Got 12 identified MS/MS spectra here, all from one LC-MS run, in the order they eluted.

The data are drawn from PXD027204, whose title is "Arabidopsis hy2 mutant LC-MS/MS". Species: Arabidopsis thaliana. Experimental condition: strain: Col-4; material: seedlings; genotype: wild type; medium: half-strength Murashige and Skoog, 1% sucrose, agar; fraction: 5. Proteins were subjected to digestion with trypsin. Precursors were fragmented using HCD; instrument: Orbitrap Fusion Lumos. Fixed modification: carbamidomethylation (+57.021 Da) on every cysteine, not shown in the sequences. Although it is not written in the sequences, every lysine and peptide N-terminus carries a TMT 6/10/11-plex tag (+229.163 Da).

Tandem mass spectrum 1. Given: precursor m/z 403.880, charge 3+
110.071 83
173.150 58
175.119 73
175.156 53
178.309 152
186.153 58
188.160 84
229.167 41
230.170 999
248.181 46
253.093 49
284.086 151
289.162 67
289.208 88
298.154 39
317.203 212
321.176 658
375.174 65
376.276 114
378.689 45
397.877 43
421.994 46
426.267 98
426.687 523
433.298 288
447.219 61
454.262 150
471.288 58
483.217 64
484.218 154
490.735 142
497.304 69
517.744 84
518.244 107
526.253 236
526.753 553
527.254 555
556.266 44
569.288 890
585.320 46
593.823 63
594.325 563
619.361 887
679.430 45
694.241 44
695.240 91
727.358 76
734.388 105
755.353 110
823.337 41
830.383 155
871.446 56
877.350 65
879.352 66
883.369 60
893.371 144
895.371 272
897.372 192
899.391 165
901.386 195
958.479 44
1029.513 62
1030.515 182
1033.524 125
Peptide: SHDGEGK, carrying a sodium ion in place of a proton (+21.982 Da) at an undetermined site - 0.90
From protein: Dehydrin HIRD11 (HIRD11, Q9SLJ2)
Annotation: 110.071 = immonium H, 230.170 = cleaved tag, 289.208 = a1, 317.203 = b1, 321.176 = y4(2+), 376.276 = y1, 378.689 = y5(2+), 397.877 = p-18(3+), 426.267 = a2, 433.298 = y2, 447.219 = y6(2+), 454.262 = b2, 569.288 = b3

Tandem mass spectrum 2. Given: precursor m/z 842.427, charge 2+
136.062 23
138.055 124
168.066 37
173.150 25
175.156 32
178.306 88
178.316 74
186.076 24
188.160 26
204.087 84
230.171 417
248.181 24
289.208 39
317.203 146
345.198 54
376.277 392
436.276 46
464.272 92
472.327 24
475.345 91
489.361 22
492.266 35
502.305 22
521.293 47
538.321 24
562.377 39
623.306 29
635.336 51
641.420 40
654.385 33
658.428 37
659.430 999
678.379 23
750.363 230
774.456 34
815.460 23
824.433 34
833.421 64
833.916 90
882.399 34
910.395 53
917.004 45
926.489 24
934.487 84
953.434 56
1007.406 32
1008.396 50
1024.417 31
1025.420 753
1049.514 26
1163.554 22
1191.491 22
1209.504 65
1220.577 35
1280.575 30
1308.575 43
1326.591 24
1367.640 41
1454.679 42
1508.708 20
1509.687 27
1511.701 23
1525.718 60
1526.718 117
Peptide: SFGNDCDPSVK - 0.99
Matched intensity: 75%
Bonds covered: 10 of 10
Specificity: one end was not made by the enzyme
Annotation: 230.171 = cleaved tag, 289.208 = a1, 317.203 = b1, 376.277 = y1, 436.276 = a2, 464.272 = b2, 475.345 = y2, 521.293 = b3, 562.377 = y3, 635.336 = b4, 641.420 = y4-18, 659.430 = y4, 750.363 = b5, 774.456 = y5, 833.421 = p-18(2+), 833.916 = p-17(2+), 882.399 = a6, 910.395 = b6, 934.487 = y6, 1007.406 = b7-18, 1008.396 = b7-17, 1025.420 = b7, 1049.514 = y7, 1163.554 = y8, 1191.491 = b9-18, 1209.504 = b9, 1220.577 = y9, 1280.575 = a10, 1308.575 = b10, 1367.640 = y10

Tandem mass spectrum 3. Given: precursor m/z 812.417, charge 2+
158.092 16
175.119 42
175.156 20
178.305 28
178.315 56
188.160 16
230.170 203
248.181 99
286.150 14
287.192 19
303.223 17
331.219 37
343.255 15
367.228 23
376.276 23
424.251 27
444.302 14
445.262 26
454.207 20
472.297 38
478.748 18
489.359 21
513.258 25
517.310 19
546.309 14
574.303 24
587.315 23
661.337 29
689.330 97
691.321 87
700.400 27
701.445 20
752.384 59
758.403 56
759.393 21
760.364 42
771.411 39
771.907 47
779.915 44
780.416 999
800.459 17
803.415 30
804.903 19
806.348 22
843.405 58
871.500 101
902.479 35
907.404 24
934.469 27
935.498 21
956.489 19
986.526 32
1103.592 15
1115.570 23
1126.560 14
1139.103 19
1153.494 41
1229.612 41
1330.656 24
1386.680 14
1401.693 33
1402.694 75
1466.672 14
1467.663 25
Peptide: TNEN(+0.98)AM(+15.99)ISTLAGR - 0.85
Matched intensity: 62%
Bonds covered: 8 of 12
Annotation: 158.092 = y1-17, 175.119 = y1, 230.170 = cleaved tag, 286.150 = y3-17, 303.223 = a1, 331.219 = b1, 445.262 = b2, 517.310 = y5, 546.309 = a3, 574.303 = b3, 587.315 = y6-17, 661.337 = a4, 689.330 = b4, 700.400 = y7-17, 760.364 = b5, 780.416 = p-64(2+), 800.459 = y8-64, 803.415 = p-18(2+), 843.405 = b6-64, 871.500 = y9-64, 907.404 = b6, 935.498 = y9, 956.489 = b7-64, 986.526 = y10-64, 1115.570 = y11-64, 1229.612 = y12-64

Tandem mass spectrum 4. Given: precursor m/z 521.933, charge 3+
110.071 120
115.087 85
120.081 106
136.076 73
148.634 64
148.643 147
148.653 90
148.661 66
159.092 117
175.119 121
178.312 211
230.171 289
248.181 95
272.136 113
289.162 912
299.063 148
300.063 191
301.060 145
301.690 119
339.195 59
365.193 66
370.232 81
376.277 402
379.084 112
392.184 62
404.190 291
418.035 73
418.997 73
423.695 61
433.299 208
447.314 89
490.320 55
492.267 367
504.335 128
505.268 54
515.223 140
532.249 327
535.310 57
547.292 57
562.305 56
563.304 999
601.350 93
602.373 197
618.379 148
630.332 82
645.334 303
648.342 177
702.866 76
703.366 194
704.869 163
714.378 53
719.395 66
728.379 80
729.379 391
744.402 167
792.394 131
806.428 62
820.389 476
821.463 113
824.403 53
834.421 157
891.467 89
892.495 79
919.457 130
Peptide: FDAPCVLQN(+0.98)NR - 0.99
Matched intensity: 48%
Bonds covered: 8 of 10
Annotation: 120.081 = immonium F, 175.119 = y1, 230.171 = cleaved tag, 272.136 = y2-17, 289.162 = y2, 404.190 = y3, 492.267 = b2, 515.223 = y4-17, 532.249 = y4, 535.310 = a3, 563.304 = b3, 645.334 = y5, 744.402 = y6, 792.394 = a5, 820.389 = b5, 891.467 = a6, 919.457 = b6

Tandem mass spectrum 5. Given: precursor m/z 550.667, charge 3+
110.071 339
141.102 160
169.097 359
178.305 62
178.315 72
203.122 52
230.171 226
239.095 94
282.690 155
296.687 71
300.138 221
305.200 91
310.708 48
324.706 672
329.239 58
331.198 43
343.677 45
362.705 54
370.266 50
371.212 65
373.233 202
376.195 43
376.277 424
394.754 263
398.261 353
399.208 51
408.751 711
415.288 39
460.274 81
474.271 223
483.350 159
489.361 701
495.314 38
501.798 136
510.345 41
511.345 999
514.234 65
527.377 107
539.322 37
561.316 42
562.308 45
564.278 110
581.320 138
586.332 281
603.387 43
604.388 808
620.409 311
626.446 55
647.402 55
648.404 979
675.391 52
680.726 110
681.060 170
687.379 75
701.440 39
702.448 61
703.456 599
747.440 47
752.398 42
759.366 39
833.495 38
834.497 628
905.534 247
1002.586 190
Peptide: PAIHPAMVDLK - 0.99
Matched intensity: 78%
Bonds covered: 9 of 10
Annotation: 110.071 = immonium H, 141.102 = int. PA-28, 169.097 = int. PA, 230.171 = cleaved tag, 300.138 = int. PAM, 324.706 = b4(2+), 370.266 = a2, 373.233 = b5(2+), 376.277 = y1, 398.261 = b2, 399.208 = int. PAMV, 408.751 = b6(2+), 474.271 = b7(2+), 483.350 = a3, 489.361 = y2, 501.798 = y7(2+), 511.345 = b3, 514.234 = int. PAMVD, 561.316 = y8-18(2+), 581.320 = b9(2+), 604.388 = y3, 620.409 = a4, 648.404 = b4, 703.456 = y4, 834.497 = y5, 905.534 = y6, 1002.586 = y7

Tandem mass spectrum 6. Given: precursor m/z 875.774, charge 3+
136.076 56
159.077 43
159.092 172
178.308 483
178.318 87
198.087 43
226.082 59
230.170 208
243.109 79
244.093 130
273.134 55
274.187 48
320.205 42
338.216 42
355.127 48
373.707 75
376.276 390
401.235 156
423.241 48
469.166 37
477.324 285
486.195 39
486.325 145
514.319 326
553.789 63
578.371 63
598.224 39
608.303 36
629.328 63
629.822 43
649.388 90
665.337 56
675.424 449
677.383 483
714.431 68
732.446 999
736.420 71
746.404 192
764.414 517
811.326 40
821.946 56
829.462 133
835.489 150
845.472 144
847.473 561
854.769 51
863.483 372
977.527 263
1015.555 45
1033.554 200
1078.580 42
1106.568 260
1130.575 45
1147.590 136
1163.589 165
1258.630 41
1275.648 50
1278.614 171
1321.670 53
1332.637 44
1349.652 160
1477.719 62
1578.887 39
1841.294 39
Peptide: GNIYSVNEGN(+0.98)AQNWDGPTTK selected as M+1 - 0.90
Matched intensity: 84%
Bonds covered: 18 of 19
Annotation: 136.076 = immonium Y, 159.092 = immonium W, 226.082 = int. NE-18, 230.170 = cleaved tag, 243.109 = int. QN, 244.093 = int. NE, 338.216 = y4(2+), 376.276 = y1, 401.235 = b2, 477.324 = y2, 486.325 = a3, 514.319 = b3, 578.371 = y3, 629.328 = y9-18(2+), 629.822 = y9-17(2+), 649.388 = a4, 665.337 = y10-17(2+), 675.424 = y4, 677.383 = b4, 714.431 = y5-18, 732.446 = y5, 736.420 = a5, 746.404 = b5-18, 764.414 = b5, 829.462 = y6-18, 835.489 = a6, 845.472 = b6-18, 847.473 = y6, 863.483 = b6, 977.527 = b7, 1033.554 = y7, 1078.580 = a8, 1106.568 = b8, 1130.575 = y8-17, 1147.590 = y8, 1163.589 = b9, 1258.630 = y9-17, 1275.648 = y9, 1278.614 = b10, 1332.637 = b11-17, 1349.652 = b11, 1477.719 = b12

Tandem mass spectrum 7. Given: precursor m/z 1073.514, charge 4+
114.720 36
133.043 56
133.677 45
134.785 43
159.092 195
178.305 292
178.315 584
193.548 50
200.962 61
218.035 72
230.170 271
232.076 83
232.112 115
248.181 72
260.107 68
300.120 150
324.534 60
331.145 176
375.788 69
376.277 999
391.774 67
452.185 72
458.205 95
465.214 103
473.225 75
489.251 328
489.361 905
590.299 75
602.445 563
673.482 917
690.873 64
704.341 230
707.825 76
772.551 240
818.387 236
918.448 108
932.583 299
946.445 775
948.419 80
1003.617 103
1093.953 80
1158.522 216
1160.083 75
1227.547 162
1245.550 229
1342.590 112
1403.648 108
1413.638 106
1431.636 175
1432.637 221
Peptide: SGDTNNQPDSWPLEDGPHSDFTGPTSGCTACVALIK selected as M+1 - 0.90
Matched intensity: 79%
Bonds covered: 16 of 35
Annotation: 133.043 = immonium C(cam), 159.092 = immonium W, 230.170 = cleaved tag, 232.076 = int. AC, 232.112 = int. CV-28, 260.107 = int. CV, 300.120 = int. PDS, 331.145 = int. ACV, 376.277 = y1, 489.251 = b3, 489.361 = y2, 590.299 = b4, 602.445 = y3, 673.482 = y4, 704.341 = b5, 772.551 = y5, 818.387 = b6, 918.448 = a7, 932.583 = y6, 946.445 = b7, 1003.617 = y7, 1158.522 = b9, 1227.547 = b10-18, 1245.550 = b10, 1342.590 = b23(2+), 1403.648 = a11, 1413.638 = b11-18, 1431.636 = b11, 1432.637 = b25-18(2+)

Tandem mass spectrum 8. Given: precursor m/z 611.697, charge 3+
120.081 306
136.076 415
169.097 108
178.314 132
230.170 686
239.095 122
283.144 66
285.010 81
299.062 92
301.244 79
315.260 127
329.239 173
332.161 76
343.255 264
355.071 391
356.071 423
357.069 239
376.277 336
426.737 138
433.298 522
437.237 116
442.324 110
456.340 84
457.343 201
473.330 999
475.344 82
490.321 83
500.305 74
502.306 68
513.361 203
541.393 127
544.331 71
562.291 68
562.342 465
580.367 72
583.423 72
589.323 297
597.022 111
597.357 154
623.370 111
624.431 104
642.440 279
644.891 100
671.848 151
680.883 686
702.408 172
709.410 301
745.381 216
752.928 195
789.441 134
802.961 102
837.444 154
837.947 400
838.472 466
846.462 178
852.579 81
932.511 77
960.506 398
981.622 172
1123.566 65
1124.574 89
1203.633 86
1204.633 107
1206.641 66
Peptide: VLVTPLELEDPK with a sodium ion in place of a proton (+21.982 Da) (unlocalised) - 0.90
Annotation: 230.170 = cleaved tag, 301.244 = a1, 329.239 = b1, 376.277 = y1, 426.737 = y5(2+), 442.324 = b2, 473.330 = y2, 541.393 = b3, 624.431 = b4-18, 642.440 = b4, 752.928 = y11(2+), 852.579 = b6, 981.622 = b7

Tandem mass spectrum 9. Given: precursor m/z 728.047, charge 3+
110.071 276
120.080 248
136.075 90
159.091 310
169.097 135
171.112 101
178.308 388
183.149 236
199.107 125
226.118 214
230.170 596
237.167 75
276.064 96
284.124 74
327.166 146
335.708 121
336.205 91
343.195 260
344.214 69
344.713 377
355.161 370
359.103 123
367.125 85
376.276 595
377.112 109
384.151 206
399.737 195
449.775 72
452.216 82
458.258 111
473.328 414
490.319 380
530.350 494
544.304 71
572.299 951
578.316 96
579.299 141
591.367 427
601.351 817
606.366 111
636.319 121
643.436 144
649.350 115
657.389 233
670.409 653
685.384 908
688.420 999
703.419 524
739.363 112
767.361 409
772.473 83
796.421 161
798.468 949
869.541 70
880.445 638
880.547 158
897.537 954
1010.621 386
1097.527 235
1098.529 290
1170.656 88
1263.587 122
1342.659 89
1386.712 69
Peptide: NAYAFWDPFHPTEK selected as M+1 - 0.85
Matched intensity: 20%
Bonds covered: 8 of 13
From protein: GDSL esterase/lipase At4g28780 (At4g28780, Q9SVU5)
Annotation: 110.071 = immonium H, 120.080 = immonium F, 136.075 = immonium Y, 159.091 = immonium W, 230.170 = cleaved tag, 344.214 = b1, 376.276 = y1, 578.316 = b3, 606.366 = y3, 649.350 = b4, 703.419 = y4, 796.421 = b5, 1097.527 = b7, 1098.529 = b7 13C

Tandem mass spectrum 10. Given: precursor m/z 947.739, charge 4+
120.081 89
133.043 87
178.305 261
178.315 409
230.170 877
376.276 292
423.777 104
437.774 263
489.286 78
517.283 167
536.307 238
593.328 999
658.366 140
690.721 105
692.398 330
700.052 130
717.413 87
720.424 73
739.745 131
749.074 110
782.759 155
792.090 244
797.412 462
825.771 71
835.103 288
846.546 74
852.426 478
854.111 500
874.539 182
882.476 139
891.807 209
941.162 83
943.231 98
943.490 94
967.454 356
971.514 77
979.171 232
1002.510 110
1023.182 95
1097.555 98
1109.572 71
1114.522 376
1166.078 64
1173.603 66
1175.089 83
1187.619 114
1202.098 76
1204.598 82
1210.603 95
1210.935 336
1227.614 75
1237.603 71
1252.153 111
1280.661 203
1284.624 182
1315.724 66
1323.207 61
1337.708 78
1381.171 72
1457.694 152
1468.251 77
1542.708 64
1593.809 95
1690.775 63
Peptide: GTEKPGTGEYDKFFEEGIFDCVGCK selected as M+1 - 0.99
Matched intensity: 71%
Bonds covered: 16 of 24
Annotation: 120.081 = immonium F, 133.043 = immonium C(cam), 230.170 = cleaved tag, 376.276 = y1, 437.774 = b4(2+), 489.286 = a3, 517.283 = b3, 536.307 = y2, 593.328 = y3, 658.366 = b9(2+), 692.398 = y4, 700.052 = b13(3+), 749.074 = b14(3+), 792.090 = b15(3+), 797.412 = b11(2+), 835.103 = b16(3+), 846.546 = a4, 852.426 = y5, 854.111 = b17(3+), 874.539 = b4, 891.807 = b18(3+), 943.231 = p-17(4+), 943.490 = p-17(4+) 13C, 967.454 = y6, 979.171 = b20(3+), 1097.555 = y14(2+), 1114.522 = y7, 1227.614 = y8, 1252.153 = b16(2+), 1280.661 = b17(2+), 1284.624 = y9, 1315.724 = b9, 1468.251 = b20(2+), 1542.708 = y11, 1593.809 = b11

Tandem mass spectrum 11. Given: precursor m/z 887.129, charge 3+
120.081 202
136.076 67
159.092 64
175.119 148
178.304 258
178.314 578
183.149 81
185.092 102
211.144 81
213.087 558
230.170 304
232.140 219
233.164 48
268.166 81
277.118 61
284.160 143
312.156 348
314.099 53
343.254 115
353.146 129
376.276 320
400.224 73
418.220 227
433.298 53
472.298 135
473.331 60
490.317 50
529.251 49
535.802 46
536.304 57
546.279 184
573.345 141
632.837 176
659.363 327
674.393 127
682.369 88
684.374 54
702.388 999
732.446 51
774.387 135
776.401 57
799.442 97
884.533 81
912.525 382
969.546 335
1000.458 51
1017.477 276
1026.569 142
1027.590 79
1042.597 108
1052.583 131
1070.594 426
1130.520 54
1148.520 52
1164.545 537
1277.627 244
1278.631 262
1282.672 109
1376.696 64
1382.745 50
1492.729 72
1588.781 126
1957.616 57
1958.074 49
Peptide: LETEPLGTPDVLFENDIQWGR selected as M+1 - 0.99
Matched intensity: 74%
Bonds covered: 18 of 20
Annotation: 120.081 = immonium F, 159.092 = immonium W, 175.119 = y1, 183.149 = int. PL-28, 185.092 = int. PD-28, 211.144 = int. PL, 213.087 = int. PD, 230.170 = cleaved tag, 232.140 = y2, 268.166 = int. PLG, 277.118 = int. FE, 312.156 = int. PDV, 343.254 = b1, 418.220 = y3, 472.298 = b2, 529.251 = y4-17, 546.279 = y4, 573.345 = b3, 659.363 = y5, 674.393 = a4, 684.374 = b4-18, 702.388 = b4, 774.387 = y6, 799.442 = b5, 884.533 = a6, 912.525 = b6, 969.546 = b7, 1000.458 = y8-17, 1017.477 = y8, 1042.597 = a8, 1052.583 = b8-18, 1070.594 = b8, 1164.545 = y9, 1277.627 = y10, 1278.631 = y10 13C, 1282.672 = b10, 1376.696 = y11, 1588.781 = y13

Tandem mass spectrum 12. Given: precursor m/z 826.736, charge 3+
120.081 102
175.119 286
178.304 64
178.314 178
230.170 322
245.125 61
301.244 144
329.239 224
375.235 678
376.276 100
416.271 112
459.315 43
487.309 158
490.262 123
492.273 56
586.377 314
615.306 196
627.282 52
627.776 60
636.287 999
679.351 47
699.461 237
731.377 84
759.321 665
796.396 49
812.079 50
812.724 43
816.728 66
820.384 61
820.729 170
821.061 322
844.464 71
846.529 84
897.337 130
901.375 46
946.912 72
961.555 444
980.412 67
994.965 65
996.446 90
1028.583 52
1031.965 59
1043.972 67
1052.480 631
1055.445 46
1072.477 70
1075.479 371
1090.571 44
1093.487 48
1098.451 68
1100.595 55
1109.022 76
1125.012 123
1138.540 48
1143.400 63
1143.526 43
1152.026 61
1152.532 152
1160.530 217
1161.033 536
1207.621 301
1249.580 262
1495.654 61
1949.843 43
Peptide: VSAVLFDMDGVLCNSEDLSR and a sodium ion in place of a proton (+21.982 Da), position not fixed by the fragments - 0.90
Annotation: 120.081 = immonium F, 175.119 = y1, 230.170 = cleaved tag, 245.125 = y2-17, 301.244 = a1, 329.239 = b1, 375.235 = y3, 416.271 = b2, 459.315 = a3, 487.309 = b3, 490.262 = y4, 586.377 = b4, 699.461 = b5, 759.321 = y13(2+), 820.384 = y7, 820.729 = p-18(3+), 821.061 = p-17(3+), 846.529 = b6, 946.912 = y16(2+), 961.555 = b7, 980.412 = y8, 996.446 = y17(2+), 1031.965 = y18(2+), 1075.479 = y19(2+), 1093.487 = y9, 1249.580 = y11